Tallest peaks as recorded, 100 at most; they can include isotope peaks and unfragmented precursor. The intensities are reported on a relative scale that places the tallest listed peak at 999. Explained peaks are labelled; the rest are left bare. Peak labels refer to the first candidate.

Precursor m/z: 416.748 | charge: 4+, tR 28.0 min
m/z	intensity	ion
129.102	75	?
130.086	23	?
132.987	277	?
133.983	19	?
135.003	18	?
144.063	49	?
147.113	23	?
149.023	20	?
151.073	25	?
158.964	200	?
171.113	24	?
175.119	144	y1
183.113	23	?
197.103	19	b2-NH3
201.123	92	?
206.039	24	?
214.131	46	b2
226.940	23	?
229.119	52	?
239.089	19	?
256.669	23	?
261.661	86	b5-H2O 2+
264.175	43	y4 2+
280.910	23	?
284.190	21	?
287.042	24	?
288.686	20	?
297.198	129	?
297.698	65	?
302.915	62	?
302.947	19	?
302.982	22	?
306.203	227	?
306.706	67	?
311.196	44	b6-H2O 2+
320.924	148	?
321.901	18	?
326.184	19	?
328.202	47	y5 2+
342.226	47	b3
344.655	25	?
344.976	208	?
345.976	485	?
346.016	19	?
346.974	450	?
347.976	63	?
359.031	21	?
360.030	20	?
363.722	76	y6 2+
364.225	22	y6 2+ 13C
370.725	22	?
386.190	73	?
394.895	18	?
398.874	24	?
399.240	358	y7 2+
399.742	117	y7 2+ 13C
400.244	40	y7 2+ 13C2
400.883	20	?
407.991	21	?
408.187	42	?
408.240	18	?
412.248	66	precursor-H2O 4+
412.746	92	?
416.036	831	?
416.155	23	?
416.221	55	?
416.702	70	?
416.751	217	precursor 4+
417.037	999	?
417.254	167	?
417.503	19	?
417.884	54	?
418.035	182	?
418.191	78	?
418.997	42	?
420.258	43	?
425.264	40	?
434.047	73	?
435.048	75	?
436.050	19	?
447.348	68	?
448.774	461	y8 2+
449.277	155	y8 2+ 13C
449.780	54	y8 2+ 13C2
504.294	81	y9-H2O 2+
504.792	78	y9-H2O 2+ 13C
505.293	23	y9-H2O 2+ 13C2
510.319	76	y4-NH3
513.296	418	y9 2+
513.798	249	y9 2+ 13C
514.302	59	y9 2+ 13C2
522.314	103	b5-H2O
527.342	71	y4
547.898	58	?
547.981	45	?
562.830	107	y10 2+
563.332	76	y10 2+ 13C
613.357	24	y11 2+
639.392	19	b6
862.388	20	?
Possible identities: {"GRKPTVEVAAQPVRR": "99%"}
Elemental formula: C71H126N26O20; Explained intensity: 35%; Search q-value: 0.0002; Observed mass: 1662.963 Da

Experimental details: Sample source (organism): Arabidopsis thaliana. Recorded for this sample: material: seedling nuclei; time: 10 days old; treatment: GFP immunoprecipitation; extract: anti-GFP pull-down of cross-linked nuclear extract. The protease here was trypsin. The measurements used Q Exactive as the mass spectrometer and HCD for fragmentation.